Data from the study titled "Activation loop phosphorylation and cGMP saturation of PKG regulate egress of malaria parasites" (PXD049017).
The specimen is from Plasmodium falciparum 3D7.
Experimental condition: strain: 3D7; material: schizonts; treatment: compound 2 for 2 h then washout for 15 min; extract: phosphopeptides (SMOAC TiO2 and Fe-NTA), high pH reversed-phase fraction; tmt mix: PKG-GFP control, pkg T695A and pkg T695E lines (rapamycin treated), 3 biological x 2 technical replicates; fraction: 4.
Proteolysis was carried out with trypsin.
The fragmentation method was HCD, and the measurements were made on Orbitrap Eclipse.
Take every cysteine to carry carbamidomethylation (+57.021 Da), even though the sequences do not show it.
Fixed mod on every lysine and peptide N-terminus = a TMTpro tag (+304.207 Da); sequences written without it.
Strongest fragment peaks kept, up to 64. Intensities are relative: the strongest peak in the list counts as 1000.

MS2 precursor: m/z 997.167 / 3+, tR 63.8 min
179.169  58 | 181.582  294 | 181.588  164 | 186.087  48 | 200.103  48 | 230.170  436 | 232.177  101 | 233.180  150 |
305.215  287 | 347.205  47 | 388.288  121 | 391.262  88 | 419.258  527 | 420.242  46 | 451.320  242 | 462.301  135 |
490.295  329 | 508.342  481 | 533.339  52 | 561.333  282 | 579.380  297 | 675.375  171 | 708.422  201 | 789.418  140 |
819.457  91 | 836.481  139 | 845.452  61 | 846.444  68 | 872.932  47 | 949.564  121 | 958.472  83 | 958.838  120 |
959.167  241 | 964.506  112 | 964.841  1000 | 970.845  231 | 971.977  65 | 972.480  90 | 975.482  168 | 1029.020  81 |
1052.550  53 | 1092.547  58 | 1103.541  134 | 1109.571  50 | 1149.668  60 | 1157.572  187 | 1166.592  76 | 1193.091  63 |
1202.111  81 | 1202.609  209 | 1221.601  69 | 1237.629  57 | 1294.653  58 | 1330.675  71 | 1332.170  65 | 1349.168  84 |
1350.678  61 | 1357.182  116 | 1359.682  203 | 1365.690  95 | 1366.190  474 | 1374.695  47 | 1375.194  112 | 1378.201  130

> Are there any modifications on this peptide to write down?
Yes, this peptide has phosphorylation on S11.

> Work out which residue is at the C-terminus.
K (lysine).

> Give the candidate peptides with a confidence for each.
NAANNGEQVMS[Phospho]RGQAQLQEAGK [99%]

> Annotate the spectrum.
186.087 [int AN]; 200.103 [int QA]; 305.215 [whole tag]; 391.262 [a1+]; 419.258 [b1+]; 451.320 [y1+]; 462.301 [a2+]; 490.295 [b2+]; 508.342 [y2+]; 533.339 [a3+]; 561.333 [b3+]; 579.380 [y3+]; 675.375 [b4+]; 708.422 [y4+]; 789.418 [b5+]; 819.457 [y5-NH3+]; 836.481 [y5+]; 845.452 [y13-H3PO4++]; 846.444 [b6+]; 949.564 [y6+]; 964.506 [p-H3PO4+++]; 971.977 [b16-H3PO4++]; 972.480 [b16-H3PO4++ iso1]; 975.482 [b7+]; 1092.547 [b18-H3PO4++]; 1103.541 [b8+]; 1202.609 [b9+]

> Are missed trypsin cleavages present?
The number of missed sites is 1: after R12.

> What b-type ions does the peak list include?
b1, b2, b3, b4, b5, b6, b7, b8 and b9.